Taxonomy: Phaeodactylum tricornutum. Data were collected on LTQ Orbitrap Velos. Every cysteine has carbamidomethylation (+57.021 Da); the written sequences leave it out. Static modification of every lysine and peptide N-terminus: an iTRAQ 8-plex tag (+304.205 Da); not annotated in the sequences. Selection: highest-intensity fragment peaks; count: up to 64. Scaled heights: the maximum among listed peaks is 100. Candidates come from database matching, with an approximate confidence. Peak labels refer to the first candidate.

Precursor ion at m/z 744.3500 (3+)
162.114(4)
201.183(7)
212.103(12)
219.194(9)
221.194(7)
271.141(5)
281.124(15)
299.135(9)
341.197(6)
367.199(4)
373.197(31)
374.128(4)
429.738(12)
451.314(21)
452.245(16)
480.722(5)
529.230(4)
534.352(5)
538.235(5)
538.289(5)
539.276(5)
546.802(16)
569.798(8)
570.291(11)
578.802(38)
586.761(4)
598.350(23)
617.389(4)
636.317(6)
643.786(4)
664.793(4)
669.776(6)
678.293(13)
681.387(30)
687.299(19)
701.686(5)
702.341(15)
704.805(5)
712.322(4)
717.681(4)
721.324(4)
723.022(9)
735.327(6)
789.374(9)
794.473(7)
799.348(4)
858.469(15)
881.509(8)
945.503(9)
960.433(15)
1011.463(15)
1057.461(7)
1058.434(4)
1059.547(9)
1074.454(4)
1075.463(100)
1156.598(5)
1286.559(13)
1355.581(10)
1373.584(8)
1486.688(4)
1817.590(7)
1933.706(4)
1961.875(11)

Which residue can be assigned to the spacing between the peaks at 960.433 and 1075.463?
Taking the difference yields 115.030, in agreement with aspartate (D), residue mass 115.027.

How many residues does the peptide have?
It has 14 residues.

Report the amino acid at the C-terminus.
Lysine, symbol K.

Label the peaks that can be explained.
212.103 [int PN], 281.124 [int PNS-18], 299.135 [int PNS], 341.197 [y3-64^2], 373.197 [y3^2], 374.128 [int SGND], 429.738 [y4^2], 451.314 [y1], 452.245 [b1], 534.352 [y2-64], 539.276 [b2], 546.802 [y7-64^2], 569.798 [y7-18^2], 570.291 [y7-17^2], 578.802 [y7^2], 598.350 [y2], 636.317 [y8^2], 681.387 [y3-64], 702.341 [b3], 723.022 [precursor-64^3], 789.374 [b4], 794.473 [y4-64], 858.469 [y4], 881.509 [y5-64], 945.503 [y5], 960.433 [b6], 1011.463 [b7-64], 1057.461 [b7-18], 1058.434 [b7-17], 1059.547 [y6], 1075.463 [b7], 1156.598 [y7], 1286.559 [b9], 1355.581 [b10-18], 1373.584 [b10], 1486.688 [b11]

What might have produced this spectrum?
M(+15.99)SYSGNDPNSIM(+15.99)M(+15.99)K (prob. 0.90)

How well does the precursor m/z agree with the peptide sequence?
Error -11.1 ppm vs. calculated m/z 744.3583.